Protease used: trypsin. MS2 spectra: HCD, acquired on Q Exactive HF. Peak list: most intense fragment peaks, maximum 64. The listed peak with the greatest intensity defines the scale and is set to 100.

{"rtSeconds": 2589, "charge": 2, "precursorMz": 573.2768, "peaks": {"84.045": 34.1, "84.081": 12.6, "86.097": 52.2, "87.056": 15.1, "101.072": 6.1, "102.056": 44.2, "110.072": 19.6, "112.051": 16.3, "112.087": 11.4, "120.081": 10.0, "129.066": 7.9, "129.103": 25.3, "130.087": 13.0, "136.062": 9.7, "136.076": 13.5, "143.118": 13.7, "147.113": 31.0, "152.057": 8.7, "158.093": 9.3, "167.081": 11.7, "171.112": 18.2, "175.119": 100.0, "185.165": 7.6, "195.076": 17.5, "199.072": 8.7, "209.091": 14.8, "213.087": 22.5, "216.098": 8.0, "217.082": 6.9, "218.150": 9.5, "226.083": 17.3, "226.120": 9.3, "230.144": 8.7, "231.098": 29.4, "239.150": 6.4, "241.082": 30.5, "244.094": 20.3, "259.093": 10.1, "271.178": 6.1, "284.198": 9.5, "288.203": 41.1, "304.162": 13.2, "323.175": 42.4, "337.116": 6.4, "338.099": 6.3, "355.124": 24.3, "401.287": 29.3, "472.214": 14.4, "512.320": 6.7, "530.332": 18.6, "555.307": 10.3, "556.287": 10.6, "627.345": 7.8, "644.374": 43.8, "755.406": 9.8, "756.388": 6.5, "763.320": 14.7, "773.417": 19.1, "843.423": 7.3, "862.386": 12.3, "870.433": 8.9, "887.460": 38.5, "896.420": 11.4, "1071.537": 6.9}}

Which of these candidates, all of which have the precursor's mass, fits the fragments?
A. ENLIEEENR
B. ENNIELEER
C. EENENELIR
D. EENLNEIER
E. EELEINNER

Answer: C
The b and y ions that match come to 2 for A, 3 for B, 8 for C, 5 for D and 5 for E.

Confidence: 99%
Explained peaks: 84.045 [imm(E-H2O)], 86.097 [imm(L/I)], 87.056 [imm(N)], 102.056 [a1], 112.087 [imm(R-NH3)], 158.093 [y1-NH3], 175.119 [y1], 216.098 [internal-EN-CO], 226.083 [internal-EN-H2O], 231.098 [a2], 241.082 [b2-H2O], 244.094 [internal-EN], 259.093 [b2], 271.178 [y2-NH3], 288.203 [y2], 355.124 [b3-H2O], 401.287 [y3], 512.320 [y4-H2O], 530.332 [y4], 627.345 [y5-NH3], 644.374 [y5], 755.406 [y6-H2O], 756.388 [y6-NH3], 773.417 [y6], 870.433 [y7-NH3], 887.460 [y7]